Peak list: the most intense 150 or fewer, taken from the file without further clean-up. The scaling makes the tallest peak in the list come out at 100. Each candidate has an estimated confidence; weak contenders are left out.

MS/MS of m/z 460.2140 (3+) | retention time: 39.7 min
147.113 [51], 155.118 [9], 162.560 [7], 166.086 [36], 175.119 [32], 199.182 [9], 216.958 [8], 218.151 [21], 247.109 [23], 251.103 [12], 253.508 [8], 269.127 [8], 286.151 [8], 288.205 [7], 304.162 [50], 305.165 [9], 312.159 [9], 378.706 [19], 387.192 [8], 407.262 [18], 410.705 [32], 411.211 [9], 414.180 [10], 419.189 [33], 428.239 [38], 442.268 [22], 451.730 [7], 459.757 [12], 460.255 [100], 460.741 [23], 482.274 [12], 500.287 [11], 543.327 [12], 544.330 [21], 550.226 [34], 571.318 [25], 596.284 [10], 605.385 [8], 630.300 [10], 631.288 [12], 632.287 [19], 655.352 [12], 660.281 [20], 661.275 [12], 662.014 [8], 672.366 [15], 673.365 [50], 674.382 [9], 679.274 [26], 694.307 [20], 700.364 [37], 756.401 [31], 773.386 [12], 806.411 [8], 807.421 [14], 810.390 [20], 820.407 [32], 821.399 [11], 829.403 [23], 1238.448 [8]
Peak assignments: 175.119 y1+ +R, 304.162 y2+ +E, 419.189 y3+ +D, 550.226 y4+ +M, 679.274 y5+ +E, 286.151 b2+ +ER, 500.287 b4+ +LT, 571.318 b5+ +A, 700.364 b6+ +E, 829.403 b7+ +E, 269.127 b2-NH3+, 482.274 b4-H2O+, 543.327 a5+, 672.366 a6+, 305.165 y2+ isotope
Proposed peptides:
- ERLTAEEMDER (prob. 0.99)
Mods: none
Calculated mass: 1377.6194 Da
Precursor mass error: +0.5 ppm
Explained intensity: 28%
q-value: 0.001
Measured neutral mass: 1377.620 Da
Peptide ends: one end was not made by the enzyme
Order not fixed by the main ion series: E1-R2, L3-T4

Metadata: This one is from Mus musculus. The proteins had been digested by trypsin. MS2 spectra: HCD, acquired on Orbitrap Exploris 480.